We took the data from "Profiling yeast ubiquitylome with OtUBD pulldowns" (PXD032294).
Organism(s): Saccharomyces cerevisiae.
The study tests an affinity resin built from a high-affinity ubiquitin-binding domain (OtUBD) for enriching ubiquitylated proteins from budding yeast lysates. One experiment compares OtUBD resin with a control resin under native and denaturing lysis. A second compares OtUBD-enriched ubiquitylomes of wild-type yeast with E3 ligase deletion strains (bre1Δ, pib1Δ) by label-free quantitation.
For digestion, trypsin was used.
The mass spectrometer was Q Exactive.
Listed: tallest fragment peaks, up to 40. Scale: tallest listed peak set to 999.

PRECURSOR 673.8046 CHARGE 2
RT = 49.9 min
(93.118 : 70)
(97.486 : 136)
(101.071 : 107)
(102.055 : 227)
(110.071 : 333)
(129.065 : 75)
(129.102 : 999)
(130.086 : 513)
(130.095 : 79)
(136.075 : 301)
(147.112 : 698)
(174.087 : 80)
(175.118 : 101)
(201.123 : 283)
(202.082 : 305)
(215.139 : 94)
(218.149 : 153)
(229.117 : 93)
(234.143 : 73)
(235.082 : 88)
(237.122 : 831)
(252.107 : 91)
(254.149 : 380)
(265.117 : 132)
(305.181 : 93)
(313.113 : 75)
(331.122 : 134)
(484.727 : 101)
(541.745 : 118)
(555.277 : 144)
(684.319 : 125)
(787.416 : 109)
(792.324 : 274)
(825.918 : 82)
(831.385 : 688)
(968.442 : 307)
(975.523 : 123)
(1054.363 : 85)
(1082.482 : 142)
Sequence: TYNHFEYSSAK (prob. 0.99)
Molecular formula: C61H83N15O20 | Error: +0.6 ppm | Share of listed intensity explained: 74% | Bond coverage: 8 of 10 | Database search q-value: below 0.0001 | Protein match: Probable alpha-1,6-mannosyltransferase MNN11 (MNN11, P46985) | Residues: 280-290 | Species: Saccharomyces cerevisiae | Residues the ladder does not order: T1-Y2, Y7-S8
Peak assignments:
mz,ion
129.102,y1-H2O
237.122,a2
147.112,y1
831.385,y7
130.086,y1-NH3
110.071,H immonium
968.442,y8
136.075,Y immonium
201.123,y2-NH3
792.324,b6
102.055,E immonium
218.149,y2
555.277,y5
1082.482,y9
265.117,b2
684.319,y6
541.745,y9²⁺
484.727,y8²⁺
305.181,y3
252.107,int(NH)